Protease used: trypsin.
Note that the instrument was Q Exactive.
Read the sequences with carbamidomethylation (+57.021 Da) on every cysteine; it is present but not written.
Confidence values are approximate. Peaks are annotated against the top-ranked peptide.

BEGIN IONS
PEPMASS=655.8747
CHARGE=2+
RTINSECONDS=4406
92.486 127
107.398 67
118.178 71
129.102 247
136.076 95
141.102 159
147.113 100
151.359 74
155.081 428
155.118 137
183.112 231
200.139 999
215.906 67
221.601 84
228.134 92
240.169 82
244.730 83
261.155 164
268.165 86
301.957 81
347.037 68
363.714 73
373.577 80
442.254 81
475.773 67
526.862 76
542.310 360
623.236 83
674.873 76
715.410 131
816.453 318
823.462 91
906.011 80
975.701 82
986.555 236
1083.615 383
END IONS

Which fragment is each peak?
y1 +K (147.113) | y2 +N (261.155) | y6 (715.410) | y7 +T (816.453) | y9 +GI (986.555) | y10 +P (1083.615) | y10²⁺ (542.310) | b2 +NI (228.134) | y1-H2O (129.102) | a2 (200.139) | int. PG (155.081) | int. IPG (268.165)

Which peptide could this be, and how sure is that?
- NIPGITLQNVNK, firm, 99%

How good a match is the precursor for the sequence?
Compared with the calculated m/z (655.8750), the error amounts to -0.4 ppm.

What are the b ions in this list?
b2.

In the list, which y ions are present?
y1, y2, y6, y7, y9 and y10.

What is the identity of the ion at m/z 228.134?
Peak at m/z 228.134, assigned b2: the first 2 residues (NI), charge 1+.